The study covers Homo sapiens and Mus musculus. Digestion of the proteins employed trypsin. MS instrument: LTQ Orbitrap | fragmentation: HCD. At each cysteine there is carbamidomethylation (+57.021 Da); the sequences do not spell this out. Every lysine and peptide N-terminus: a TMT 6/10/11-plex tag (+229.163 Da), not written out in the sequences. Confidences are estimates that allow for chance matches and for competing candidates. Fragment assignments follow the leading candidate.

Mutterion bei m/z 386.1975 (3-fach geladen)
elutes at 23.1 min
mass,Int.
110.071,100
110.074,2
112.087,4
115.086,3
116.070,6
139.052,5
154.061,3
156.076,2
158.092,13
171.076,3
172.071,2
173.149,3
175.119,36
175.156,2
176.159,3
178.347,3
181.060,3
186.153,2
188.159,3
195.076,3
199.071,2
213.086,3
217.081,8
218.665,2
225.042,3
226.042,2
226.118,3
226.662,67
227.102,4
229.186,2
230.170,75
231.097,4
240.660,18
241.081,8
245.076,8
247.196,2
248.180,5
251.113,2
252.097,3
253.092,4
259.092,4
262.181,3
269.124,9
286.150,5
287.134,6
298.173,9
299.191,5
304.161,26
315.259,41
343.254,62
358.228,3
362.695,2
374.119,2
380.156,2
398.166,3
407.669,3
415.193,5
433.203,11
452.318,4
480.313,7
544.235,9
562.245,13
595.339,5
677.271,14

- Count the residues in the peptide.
  It contains 7 residues.

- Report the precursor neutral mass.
  1155.571 Da = 3 × (m/z − 1.00728).

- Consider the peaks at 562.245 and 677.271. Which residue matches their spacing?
  A gap of 115.026 fits aspartate (D), residue mass 115.027.

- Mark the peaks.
  110.071 = imm(H) | 112.087 = imm(R-NH3) | 158.092 = y1-NH3 | 175.119 = y1 | 217.081 = int DE-CO | 230.170 = tag ion | 231.097 = int EE-CO | 240.660 = b2 2+ | 241.081 = int EE-H2O | 245.076 = int DE | 253.092 = int HD | 259.092 = int EE | 286.150 = y2-H2O | 287.134 = y2-NH3 | 298.173 = b3 2+ | 304.161 = y2 | 315.259 = a1 | 343.254 = b1 | 362.695 = b4 2+ | 374.119 = int DEE | 407.669 = y6 2+ | 415.193 = y3-H2O | 433.203 = y3 | 452.318 = a2 | 480.313 = b2 | 544.235 = y4-H2O | 562.245 = y4 | 595.339 = b3 | 677.271 = y5

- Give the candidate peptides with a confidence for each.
  LHDEEER 0.99